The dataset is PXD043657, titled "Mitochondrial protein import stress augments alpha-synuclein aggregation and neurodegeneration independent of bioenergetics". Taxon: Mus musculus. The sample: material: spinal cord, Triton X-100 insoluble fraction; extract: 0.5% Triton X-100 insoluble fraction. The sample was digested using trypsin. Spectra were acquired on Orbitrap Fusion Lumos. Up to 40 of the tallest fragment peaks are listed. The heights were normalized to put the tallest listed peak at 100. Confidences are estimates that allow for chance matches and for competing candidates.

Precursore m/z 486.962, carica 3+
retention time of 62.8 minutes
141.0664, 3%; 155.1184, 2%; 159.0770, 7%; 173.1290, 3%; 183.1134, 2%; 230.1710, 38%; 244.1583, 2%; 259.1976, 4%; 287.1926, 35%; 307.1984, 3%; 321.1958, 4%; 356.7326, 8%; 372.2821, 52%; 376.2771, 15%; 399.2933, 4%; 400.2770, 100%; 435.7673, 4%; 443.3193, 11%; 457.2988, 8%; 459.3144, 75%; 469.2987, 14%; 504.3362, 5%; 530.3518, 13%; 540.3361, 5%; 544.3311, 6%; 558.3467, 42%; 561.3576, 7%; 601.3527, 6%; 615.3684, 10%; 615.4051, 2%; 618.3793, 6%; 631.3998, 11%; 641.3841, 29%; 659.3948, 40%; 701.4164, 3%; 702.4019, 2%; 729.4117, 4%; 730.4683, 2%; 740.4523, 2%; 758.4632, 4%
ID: [TMT6plex]-TQVTAAGPQK[TMT6plex]
ID confidence: probable
Formula: C58[13C]8H113N15[15N]2O19; Theoretical neutral mass: 1457.8608 Da; Matched intensity: 34%; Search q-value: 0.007; Source protein: YEATS domain-containing protein 2 (Yeats2, Q3TUF7); Location: 718-727; Order not fixed by the main ion series: T1-V3, A5-P8
Assigned peaks:
230.17	cleaved tag
244.16	y2-NH3++
321.20	y4-NH3++
376.28	y1+
504.34	y2+
530.35	a3+
540.34	b3-H2O+
558.35	b3+
631.40	a4+
641.38	b4-H2O+
659.39	b4+